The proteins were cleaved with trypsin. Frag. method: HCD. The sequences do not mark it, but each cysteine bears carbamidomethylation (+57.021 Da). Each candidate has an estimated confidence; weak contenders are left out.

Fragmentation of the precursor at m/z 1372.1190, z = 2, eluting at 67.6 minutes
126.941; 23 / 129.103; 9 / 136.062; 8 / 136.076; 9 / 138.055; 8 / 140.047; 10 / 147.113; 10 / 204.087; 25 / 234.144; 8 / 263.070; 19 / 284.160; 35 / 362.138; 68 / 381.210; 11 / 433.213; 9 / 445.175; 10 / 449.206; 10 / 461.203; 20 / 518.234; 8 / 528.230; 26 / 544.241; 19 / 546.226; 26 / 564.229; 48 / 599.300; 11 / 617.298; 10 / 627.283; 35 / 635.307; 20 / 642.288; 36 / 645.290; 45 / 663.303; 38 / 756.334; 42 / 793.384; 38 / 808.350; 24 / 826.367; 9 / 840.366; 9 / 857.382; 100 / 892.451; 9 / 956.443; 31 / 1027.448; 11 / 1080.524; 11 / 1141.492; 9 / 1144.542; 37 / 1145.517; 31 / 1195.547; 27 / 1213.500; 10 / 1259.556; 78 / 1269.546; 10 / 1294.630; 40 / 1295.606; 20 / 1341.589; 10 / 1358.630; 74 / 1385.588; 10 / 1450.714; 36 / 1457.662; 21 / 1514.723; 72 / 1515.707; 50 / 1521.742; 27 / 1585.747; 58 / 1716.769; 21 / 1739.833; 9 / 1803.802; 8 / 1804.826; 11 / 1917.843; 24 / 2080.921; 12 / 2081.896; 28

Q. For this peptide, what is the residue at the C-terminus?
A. The residue is lysine (K).

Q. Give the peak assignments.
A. 147.11: y(1), 234.14: y(2), 381.21: y(3), 642.29: y(5), 756.33: y(6), 857.38: y(7), 956.44: y(8), 1144.54: y(10), 1259.56: y(11), 1358.63: y(12), 1514.72: y(14), 1585.75: y(15), 793.38: y(15)++, 1716.77: y(16), 1803.80: y(17), 1917.84: y(18), 2080.92: y(19), 449.21: b(4), 564.23: b(5), 663.30: b(6), 826.37: b(7), 1027.45: b(9), 1385.59: b(13), 129.10: y(1)-H2O, 840.37: y(7)-NH3, 892.45: y(8)-CH4SO, 1080.52: y(10)-CH4SO, 1294.63: y(12)-CH4SO, 1341.59: y(12)-NH3, 1450.71: y(14)-CH4SO, 1521.74: y(15)-CH4SO, 1739.83: y(17)-CH4SO, 284.16: b(3)-H2O, 546.23: b(5)-H2O, 599.30: b(6)-CH4SO, 645.29: b(6)-H2O, 808.35: b(7)-H2O, 635.31: a(6), 263.07: int. M(ox)D, 362.14: int. VM(ox)D, 461.20: int. VM(ox)DV, 136.08: immonium Y

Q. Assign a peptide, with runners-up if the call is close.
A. TTVM(ox)DVYNSMAGVVDSTVTNNM(ox)FSK, 0.99

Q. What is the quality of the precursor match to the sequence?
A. The deviation from the calculated m/z of 1372.1166 is +1.7 ppm.

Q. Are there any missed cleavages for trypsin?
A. Count: 0.

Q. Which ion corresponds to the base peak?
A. It is y(7) at m/z 857.382: the last 7 residues (TNNMFSK), charge 1+.